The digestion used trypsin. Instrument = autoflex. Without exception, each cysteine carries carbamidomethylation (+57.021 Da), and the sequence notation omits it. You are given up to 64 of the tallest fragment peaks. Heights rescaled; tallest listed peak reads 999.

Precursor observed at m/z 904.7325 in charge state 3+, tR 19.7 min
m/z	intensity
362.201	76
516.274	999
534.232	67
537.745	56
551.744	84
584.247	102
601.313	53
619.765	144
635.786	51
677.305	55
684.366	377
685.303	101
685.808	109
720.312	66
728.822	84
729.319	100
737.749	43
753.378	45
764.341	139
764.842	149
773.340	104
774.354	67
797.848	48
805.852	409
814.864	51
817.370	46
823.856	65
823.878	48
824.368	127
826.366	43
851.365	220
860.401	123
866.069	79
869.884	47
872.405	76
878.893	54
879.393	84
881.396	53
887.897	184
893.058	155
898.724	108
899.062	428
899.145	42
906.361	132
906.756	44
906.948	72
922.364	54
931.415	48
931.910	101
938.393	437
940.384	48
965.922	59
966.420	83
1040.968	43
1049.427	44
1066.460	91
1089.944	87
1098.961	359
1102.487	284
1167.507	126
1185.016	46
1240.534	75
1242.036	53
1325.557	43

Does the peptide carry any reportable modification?
Yes. The peptide carries the following: phosphorylation on S18.

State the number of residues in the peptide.
The peptide has 25 residues.

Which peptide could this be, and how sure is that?
#1 TEIKEEEDQPSTSATQSS[Phospho]PAPGQSK (99%)

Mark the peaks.
362.201  y3
516.274  y5
551.744  b9++
584.247  y11++
601.313  b5
619.765  y12++
684.366  y7
685.303  b12-H2O++
685.808  b12-NH3++
728.822  b13-H2O++
729.319  b13-NH3++
753.378  y8-H3PO4
764.341  b14-H2O++
764.842  b14-NH3++
773.340  b14++
805.852  y16++
814.864  b15-H2O++
823.878  b15++
851.365  y8
869.884  y17++
878.893  b16-H2O++
879.393  b16-NH3++
887.897  b16++
898.724  precursor-H2O+++
899.062  precursor-NH3+++
931.415  b17++
931.910  b17++ 13C
938.393  y9
965.922  b18-H3PO4++
966.420  b18-H3PO4++ 13C
1049.427  y10-NH3
1066.460  y10
1089.944  b20-H2O++
1098.961  b20++
1102.487  b9
1167.507  y11
1185.016  y22++
1325.557  y13

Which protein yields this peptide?
Histone acetyltransferase p300 (EP300, Q09472), residues 1021 to 1045.

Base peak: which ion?
mz=516.274; ion=y5; description=the last 5 residues (PGQSK), charge 1+